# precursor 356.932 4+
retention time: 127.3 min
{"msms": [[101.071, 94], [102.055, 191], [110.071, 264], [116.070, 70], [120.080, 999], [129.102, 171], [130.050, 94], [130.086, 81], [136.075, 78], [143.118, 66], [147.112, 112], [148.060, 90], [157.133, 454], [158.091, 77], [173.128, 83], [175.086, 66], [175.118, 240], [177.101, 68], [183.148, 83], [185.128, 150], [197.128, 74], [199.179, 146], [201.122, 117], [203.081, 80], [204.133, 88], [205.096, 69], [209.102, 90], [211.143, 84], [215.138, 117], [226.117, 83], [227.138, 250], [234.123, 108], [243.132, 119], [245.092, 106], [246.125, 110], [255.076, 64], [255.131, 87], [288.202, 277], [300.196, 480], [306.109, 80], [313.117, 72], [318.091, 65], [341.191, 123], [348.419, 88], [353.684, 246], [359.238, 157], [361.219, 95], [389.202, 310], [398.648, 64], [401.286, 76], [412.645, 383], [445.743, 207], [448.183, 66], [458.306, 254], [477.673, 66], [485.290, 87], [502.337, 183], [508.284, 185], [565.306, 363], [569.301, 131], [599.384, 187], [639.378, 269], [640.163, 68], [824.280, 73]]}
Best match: NFC(+57.02)IIAHIDHGK
Confidence: 99%
Could also be: nothing close
PTMs: carbamidomethylation on C3
Chemical formula: C63H97N19O17S
Calculated mass: 1423.7031 Da
Explained intensity: 30%
Bonds covered: 7 of 11
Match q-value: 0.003
Order taken from the database: N1-I4, I8-D9
Fragment matches:
m/z 110.07: immonium H
m/z 120.08: immonium F
m/z 129.10: y1-H2O
m/z 130.09: y1-NH3
m/z 147.11: y1
m/z 204.13: y2
m/z 234.12: a2
m/z 245.09: b2-NH3
m/z 341.19: y3
m/z 353.68: y6++
m/z 389.20: y7++
m/z 445.74: y8++
m/z 569.30: y5

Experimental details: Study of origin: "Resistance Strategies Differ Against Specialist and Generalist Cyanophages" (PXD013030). Recorded for this sample: organism: Synechococcus; treatment: cyanophage infection. The proteins were cleaved with trypsin. Instrument = Q Exactive; fragmentation = HCD.